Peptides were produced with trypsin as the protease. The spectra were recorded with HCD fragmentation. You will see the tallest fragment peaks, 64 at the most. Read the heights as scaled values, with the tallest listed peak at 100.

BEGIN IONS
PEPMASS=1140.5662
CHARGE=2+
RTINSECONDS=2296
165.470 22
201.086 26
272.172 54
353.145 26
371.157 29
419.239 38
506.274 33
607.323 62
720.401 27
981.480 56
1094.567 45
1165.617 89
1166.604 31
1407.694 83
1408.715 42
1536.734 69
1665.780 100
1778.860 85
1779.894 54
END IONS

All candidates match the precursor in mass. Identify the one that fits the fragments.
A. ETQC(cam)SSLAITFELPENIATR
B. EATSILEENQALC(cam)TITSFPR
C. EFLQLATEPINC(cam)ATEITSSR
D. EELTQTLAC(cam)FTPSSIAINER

Option B. The counts of b and y ions that match are 0 for A, 13 for B, 0 for C and 0 for D.

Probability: 0.99
Ion assignments:
b2 201.086
y2 272.172
b4-H2O 371.157
y3 419.239
y4 506.274
y5 607.323
y6 720.401
y8 981.480
y9 1094.567
y10 1165.617
y12 1407.694
y13 1536.734
y14 1665.780
y15 1778.860